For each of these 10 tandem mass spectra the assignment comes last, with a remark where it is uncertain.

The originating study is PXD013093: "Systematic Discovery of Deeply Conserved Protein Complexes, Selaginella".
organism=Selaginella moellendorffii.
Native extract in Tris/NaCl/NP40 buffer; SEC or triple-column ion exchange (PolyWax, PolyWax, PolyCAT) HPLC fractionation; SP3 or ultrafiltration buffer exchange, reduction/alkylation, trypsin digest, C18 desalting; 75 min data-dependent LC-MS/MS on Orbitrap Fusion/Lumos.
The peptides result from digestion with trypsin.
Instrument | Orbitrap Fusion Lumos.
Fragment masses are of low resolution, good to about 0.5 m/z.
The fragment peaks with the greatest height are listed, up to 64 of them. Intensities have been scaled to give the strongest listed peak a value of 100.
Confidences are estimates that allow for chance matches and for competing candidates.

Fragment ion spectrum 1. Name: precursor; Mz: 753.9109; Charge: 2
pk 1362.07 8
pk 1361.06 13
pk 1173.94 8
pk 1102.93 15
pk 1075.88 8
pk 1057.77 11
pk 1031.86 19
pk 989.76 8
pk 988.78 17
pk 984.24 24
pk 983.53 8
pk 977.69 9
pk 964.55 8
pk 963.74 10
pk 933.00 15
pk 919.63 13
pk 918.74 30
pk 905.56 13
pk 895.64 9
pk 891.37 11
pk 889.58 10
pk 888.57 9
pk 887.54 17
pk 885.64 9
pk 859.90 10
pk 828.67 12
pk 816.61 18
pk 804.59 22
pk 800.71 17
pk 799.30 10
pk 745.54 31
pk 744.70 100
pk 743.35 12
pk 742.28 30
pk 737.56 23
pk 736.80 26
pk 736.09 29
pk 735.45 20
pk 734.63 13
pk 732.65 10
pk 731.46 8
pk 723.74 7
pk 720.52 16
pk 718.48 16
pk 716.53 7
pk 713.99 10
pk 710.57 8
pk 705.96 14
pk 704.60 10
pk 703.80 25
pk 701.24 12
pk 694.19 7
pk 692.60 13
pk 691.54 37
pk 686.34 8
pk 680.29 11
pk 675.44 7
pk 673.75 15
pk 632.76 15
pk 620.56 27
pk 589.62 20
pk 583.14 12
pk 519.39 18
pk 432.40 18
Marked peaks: {"y4": 432.40, "y5 +S": 519.39, "y6 +T": 620.56, "y7 +A": 691.54, "y8 +L": 804.59, "y9 +N": 918.74, "y10 +L": 1031.86, "y11 +A": 1102.93, "b6": 589.62, "b8 +NL": 816.61, "b9 +A": 887.54, "b10 +T": 988.78, "b11 +S": 1075.88, "b14 +N(deam)GI": 1361.06, "b7-NH3": 686.34, "b11-H2O": 1057.77, "precursor-H2O^2": 744.70, "y7 13C": 692.60, "b9 13C": 888.57, "y9 13C": 919.63, "b10 13C": 989.76, "b14 13C": 1362.07}
Assignment: AYVAALNLATSN(deam)GIK (prob. 90%)
Elemental formula: C67H111N17O22 | Monoisotopic mass: 1505.8090 Da | Precursor error: -1.1 ppm | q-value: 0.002 | Protein match: Macro domain-containing protein (SELMODRAFT_174583, D8RV73) | Residues whose order the peaks leave open: A1-A4, N12-I14

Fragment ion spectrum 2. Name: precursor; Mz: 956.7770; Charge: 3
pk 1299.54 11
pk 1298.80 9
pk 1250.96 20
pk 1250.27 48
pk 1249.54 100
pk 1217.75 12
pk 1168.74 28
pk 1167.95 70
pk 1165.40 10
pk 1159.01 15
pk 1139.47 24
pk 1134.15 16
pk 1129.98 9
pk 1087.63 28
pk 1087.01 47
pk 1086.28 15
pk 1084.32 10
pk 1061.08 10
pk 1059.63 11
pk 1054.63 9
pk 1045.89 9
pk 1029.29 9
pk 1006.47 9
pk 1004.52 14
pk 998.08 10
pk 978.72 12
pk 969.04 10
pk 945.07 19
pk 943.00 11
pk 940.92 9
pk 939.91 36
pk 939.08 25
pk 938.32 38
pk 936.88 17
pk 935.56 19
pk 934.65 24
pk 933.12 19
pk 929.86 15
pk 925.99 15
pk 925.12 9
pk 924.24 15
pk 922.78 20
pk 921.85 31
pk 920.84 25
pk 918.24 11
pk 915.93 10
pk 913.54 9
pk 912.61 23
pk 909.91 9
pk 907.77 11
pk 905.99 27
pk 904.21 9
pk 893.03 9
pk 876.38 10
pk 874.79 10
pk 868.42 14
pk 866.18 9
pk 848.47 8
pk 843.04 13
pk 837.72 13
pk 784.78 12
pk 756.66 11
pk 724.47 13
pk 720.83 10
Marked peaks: {"y6": 724.47, "y14^2": 848.47, "y16^2 +M(ox)L": 978.72, "y20^2": 1167.95, "y21^2 +Y": 1249.54, "y22^2 +V": 1298.80}
Assignment: LSAVYGGTYM(ox)LQKPDC(cam)TIEFDEEGK selected as M+1 (prob. 40%)

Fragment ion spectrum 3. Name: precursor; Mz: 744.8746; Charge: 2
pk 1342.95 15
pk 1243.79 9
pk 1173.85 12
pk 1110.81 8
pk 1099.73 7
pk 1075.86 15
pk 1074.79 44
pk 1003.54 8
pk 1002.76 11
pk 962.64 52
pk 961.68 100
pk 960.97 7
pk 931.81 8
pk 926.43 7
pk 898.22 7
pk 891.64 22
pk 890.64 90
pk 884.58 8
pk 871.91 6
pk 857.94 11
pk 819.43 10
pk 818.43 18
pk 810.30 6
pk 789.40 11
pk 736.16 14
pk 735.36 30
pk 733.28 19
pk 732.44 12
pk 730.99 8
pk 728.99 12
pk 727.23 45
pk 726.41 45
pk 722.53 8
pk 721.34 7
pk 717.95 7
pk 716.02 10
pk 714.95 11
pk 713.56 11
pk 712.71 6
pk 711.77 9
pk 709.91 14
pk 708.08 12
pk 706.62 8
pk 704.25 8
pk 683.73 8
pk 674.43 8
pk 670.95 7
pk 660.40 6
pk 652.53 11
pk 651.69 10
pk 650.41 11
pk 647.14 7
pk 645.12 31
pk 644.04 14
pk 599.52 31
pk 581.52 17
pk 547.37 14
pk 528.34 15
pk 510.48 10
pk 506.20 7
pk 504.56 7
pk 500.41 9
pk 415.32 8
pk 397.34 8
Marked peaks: {"y5": 547.37, "y6 +L": 660.40, "y8 +N(deam)D": 890.64, "y9 +A": 961.68, "y10 +L": 1074.79, "y11 +V": 1173.85, "y12^2 +D": 645.12, "b4": 415.32, "b5 +L": 528.34, "b6 +A": 599.52, "b12": 1243.79, "b13 +V": 1342.95, "b4-H2O": 397.34, "b5-H2O": 510.48, "b6-H2O": 581.52, "b11-H2O": 1110.81, "a5": 500.41, "y8 13C": 891.64, "y9 13C": 962.64, "y10 13C": 1075.86}
Assignment: SLDVLAN(deam)DLDADVK (prob. 90%)
Elemental formula: C63H105N15O26 | Monoisotopic mass: 1487.7355 Da | Precursor error: -0.6 ppm | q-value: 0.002 | Residues whose order the peaks leave open: S1-L2, N7-D8, D10-D12

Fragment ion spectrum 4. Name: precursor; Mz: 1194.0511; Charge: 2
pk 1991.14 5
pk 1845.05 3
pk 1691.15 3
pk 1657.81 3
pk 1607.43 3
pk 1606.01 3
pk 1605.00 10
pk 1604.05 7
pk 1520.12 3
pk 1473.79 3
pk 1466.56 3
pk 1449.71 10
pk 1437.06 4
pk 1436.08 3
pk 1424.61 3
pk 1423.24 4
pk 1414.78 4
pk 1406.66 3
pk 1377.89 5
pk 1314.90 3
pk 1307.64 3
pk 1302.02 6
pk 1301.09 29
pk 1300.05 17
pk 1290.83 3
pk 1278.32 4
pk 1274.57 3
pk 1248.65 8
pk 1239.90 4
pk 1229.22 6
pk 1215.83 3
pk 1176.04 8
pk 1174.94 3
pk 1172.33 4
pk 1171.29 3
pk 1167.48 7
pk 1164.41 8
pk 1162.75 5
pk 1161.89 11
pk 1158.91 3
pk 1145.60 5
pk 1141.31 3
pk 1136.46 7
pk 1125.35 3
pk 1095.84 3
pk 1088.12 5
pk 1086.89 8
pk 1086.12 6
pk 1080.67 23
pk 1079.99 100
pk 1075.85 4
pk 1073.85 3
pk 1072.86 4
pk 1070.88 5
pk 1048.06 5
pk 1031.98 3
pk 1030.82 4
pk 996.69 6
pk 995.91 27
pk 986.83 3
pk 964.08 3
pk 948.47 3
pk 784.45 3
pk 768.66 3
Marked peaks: {"y8": 768.66, "y11 +GC(cam)S": 1072.86, "y13 +AM(ox)": 1290.83, "y14 +S": 1377.89, "y16 +PE": 1604.05, "y17 +S": 1691.15, "y20^2 +PTT": 995.91, "y22^2 +PA": 1079.99, "b13": 1314.90, "y11 13C": 1073.85}
Assignment: DIPAPTTSPESAM(ox)GC(cam)SPGALDPAK selected as M+1 (prob. 80%)

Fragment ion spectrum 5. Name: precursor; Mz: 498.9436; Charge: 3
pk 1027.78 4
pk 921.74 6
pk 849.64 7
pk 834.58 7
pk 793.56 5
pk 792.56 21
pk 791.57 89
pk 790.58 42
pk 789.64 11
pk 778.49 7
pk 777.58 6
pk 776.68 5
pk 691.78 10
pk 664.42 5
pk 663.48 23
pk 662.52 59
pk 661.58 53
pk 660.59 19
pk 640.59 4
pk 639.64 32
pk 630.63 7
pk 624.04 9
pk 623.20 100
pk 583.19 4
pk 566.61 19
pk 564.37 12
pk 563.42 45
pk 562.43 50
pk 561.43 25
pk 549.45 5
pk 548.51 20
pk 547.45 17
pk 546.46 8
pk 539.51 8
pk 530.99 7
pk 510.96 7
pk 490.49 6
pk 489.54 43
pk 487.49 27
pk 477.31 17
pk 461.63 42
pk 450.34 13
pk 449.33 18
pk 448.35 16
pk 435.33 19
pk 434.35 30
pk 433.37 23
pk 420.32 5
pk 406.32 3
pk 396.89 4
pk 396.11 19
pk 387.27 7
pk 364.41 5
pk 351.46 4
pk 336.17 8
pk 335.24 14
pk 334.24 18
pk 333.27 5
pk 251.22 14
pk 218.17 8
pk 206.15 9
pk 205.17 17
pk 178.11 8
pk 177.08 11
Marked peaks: {"y2 +AK": 218.17, "y7": 834.58, "y9^2 +LL": 530.99, "y11^2 +LA": 623.20, "y12^2 +H": 691.78, "y12^3": 461.63, "b2 +LH": 251.22, "b3 +L": 364.41, "b5 +AL": 548.51, "b6 +L": 661.58, "b7 +D": 776.68, "b9^2 +ED": 510.96, "b11^2 +KE": 639.64, "y6-H2O^2": 351.46, "b11-H2O^2": 630.63, "b5 13C": 549.45}
Assignment: LHLALLDEDKEAK (prob. 99%)
Elemental formula: C66H111N17O22 | Monoisotopic mass: 1493.8090 Da | Precursor error: +0.0 ppm | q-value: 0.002 | Residues whose order the peaks leave open: E8-D9, K10-E11, A12-K13

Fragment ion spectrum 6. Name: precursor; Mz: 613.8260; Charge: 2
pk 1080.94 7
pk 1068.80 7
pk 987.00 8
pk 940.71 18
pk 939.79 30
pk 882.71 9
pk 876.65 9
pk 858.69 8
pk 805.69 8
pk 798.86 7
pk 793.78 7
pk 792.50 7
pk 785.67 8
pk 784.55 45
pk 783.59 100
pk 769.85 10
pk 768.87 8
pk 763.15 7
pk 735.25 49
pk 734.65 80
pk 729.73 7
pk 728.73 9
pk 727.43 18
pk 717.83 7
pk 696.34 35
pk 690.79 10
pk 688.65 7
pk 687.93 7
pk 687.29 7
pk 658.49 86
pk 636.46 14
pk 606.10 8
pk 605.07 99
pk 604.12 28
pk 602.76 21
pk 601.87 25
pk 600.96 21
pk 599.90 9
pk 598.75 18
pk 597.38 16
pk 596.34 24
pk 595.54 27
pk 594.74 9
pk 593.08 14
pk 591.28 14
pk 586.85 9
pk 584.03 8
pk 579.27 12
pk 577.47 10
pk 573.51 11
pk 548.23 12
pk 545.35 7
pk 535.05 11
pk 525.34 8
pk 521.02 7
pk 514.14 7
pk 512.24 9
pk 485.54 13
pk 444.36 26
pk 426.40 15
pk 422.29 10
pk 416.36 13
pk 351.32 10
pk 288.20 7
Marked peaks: {"y3 +GFK": 351.32, "y4 +A": 422.29, "y6 +TL": 636.46, "y7 +F": 783.59, "y8 +V": 882.71, "y9 +G": 939.79, "y10 +E": 1068.80, "y10^2": 535.05, "b3 +TGE": 288.20, "b5 +GV": 444.36, "b6 +F": 591.28, "b9 +TLA": 876.65, "b5-H2O": 426.40, "a5": 416.36, "precursor-H2O^2": 605.07, "y7 13C": 784.55, "y9 13C": 940.71}
Assignment: TGEGVFTLAGFK (prob. 99%)
Elemental formula: C57H87N13O17 | Monoisotopic mass: 1225.6343 Da | Precursor error: +2.6 ppm | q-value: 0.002 | Protein match: L-gulonolactone oxidase (SELMODRAFT_97935, D8RNQ7) | Residues whose order the peaks leave open: T1-G2, T7-L8, G10-K12

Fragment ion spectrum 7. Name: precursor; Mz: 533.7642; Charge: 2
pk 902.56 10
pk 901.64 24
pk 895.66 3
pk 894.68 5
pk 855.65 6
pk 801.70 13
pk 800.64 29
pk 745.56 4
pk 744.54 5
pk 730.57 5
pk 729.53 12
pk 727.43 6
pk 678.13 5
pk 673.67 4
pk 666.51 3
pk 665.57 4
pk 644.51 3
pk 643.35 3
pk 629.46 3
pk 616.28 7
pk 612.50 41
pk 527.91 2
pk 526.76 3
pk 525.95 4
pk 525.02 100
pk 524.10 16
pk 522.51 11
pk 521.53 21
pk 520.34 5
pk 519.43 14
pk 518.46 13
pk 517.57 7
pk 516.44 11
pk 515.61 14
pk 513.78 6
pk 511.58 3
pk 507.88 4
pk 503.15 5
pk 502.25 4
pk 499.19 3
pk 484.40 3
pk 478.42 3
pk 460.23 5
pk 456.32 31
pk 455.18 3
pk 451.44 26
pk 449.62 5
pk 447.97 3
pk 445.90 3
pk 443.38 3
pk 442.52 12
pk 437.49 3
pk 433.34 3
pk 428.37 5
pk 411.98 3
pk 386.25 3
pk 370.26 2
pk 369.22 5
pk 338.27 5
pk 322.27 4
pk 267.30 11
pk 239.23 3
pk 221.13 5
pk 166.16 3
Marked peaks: {"y1 +F": 166.16, "y2 +T": 267.30, "y3 +A": 338.27, "y4 +L": 451.44, "y6 +DV": 665.57, "b6": 729.53, "b7 +A": 800.64, "b8 +T": 901.64, "y4-H2O": 433.34, "b8-H2O^2": 442.52, "precursor-H2O^2": 525.02, "b6 13C": 730.57, "b7 13C": 801.70, "b8 13C": 902.56}
Assignment: YHTDVLATF (prob. 98%)
Elemental formula: C50H71N11O15 | Monoisotopic mass: 1065.5131 Da | Precursor error: +0.7 ppm | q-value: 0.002 | Protein match: Uncharacterized protein (SELMODRAFT_428388, D8T2M9) | Residues whose order the peaks leave open: Y1-T3, D4-V5

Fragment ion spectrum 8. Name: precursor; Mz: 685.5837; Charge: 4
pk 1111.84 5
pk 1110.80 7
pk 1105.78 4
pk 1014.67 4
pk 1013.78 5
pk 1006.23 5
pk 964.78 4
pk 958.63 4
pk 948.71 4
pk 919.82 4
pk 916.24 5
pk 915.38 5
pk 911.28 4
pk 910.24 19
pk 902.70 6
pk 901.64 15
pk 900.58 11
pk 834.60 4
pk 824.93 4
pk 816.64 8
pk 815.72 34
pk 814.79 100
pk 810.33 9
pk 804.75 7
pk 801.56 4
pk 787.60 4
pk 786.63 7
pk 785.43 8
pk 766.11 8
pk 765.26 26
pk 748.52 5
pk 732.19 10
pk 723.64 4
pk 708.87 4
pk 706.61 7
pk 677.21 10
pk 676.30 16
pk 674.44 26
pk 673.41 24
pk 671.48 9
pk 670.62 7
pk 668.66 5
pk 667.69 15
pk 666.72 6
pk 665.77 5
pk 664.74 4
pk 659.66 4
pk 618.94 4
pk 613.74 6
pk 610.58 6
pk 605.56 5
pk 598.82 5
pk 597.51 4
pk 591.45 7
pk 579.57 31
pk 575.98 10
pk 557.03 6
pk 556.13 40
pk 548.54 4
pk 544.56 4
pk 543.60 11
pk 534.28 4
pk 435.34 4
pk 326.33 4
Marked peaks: {"y6": 785.43, "y7 +D": 900.58, "y9^2 +PL": 556.13, "y17^2": 964.78, "b14^2": 765.26, "b15^2 +V": 814.79, "b16^3 +P": 575.98, "b17^2 +L": 919.82, "b7 or b22^3": 810.33}
Assignment: HNDETNVVAIHPSNVPLDGMTWYK selected as M+2 (prob. 70%) / HNDETNVVAIHPSN(deam)VPLDGMTWYK selected as M+1 (prob. 20%)
Deamidation and a 13C precursor both add about 1 Da.

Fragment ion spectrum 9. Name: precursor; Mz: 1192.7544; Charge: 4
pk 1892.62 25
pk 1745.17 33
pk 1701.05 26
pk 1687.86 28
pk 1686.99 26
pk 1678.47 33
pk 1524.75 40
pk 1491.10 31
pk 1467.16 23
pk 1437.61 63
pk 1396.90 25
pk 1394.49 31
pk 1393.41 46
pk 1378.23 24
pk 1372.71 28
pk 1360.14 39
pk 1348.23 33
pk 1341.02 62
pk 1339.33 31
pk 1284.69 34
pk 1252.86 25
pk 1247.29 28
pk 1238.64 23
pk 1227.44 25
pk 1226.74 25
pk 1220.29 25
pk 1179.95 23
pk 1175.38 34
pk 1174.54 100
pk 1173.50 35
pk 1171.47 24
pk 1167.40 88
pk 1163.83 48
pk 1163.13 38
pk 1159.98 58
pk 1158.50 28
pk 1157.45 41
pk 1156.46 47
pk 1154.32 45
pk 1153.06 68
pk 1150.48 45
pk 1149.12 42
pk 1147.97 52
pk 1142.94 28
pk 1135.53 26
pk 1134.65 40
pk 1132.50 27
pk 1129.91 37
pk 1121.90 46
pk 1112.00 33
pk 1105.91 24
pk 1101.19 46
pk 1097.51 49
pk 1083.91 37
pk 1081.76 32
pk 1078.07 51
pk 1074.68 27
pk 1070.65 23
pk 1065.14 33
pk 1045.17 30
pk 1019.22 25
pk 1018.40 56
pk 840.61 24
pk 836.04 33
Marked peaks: -
Assignment: no confident match

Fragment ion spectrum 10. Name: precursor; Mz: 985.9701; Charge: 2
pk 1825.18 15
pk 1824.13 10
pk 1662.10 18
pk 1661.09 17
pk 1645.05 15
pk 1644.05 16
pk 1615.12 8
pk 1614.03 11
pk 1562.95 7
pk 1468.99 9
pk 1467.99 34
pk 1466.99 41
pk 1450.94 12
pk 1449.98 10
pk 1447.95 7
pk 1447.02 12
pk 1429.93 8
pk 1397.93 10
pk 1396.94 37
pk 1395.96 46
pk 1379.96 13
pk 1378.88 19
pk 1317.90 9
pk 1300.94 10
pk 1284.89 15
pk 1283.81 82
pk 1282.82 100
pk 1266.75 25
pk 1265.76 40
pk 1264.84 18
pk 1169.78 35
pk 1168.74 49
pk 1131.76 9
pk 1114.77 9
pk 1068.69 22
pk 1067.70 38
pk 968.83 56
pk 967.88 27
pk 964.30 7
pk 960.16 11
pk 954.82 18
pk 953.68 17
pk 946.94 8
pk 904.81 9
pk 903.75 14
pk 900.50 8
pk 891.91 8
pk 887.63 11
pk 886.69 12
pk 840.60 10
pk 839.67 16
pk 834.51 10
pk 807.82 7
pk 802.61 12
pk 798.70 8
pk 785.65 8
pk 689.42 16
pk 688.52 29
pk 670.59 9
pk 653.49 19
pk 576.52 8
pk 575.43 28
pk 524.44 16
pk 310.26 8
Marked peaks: {"y2 +YK": 310.26, "y4 +DV": 524.44, "y5 +E": 653.49, "y6 +W": 839.67, "y7 +N": 953.68, "y8 +N": 1067.70, "y9 +T": 1168.74, "y10 +N": 1282.82, "y11 +L": 1395.96, "y12 +A": 1466.99, "y13 +F": 1614.03, "y13^2": 807.82, "y15^2 +DA": 900.50, "b6": 575.43, "b7 +L": 688.52, "b8 +N": 802.61, "b9 +T": 903.75, "b11 +NN": 1131.76, "b12 +W": 1317.90, "b13 +E": 1447.02, "b15 +DV": 1661.09, "b16 +Y": 1824.13, "y10-H2O": 1264.84, "y10-NH3": 1265.76, "y11-NH3": 1378.88, "y12-NH3": 1449.98, "y13-H2O^2": 798.70, "y15-H2O^2": 891.91, "b7-H2O": 670.59, "b8-NH3": 785.65, "b9-NH3": 886.69, "b11-NH3": 1114.77, "b12-NH3": 1300.94, "b13-NH3": 1429.93, "b15-NH3": 1644.05, "b6 13C": 576.52, "b7 13C": 689.42, "y6 13C": 840.60, "b9 13C": 904.81, "y8 13C": 1068.69, "y9 13C": 1169.78, "y10-NH3 13C": 1266.75, "y10 13C": 1283.81, "y11-NH3 13C": 1379.96, "y11 13C": 1396.94, "b13 13C": 1447.95, "y12 13C": 1467.99, "y13 13C": 1615.12, "b15-NH3 13C": 1645.05, "b15 13C": 1662.10}
Assignment: GIDAFALNTNNWEDVYK selected as M+1 (prob. 99%)
Elemental formula: C89H128N22O29 | Monoisotopic mass: 1968.9218 Da | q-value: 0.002 | Protein match: Glycoside hydrolase family 71 protein (SELMODRAFT_87940, D8R7E7) | Residues whose order the peaks leave open: G1-I2, D3-A4, D14-V15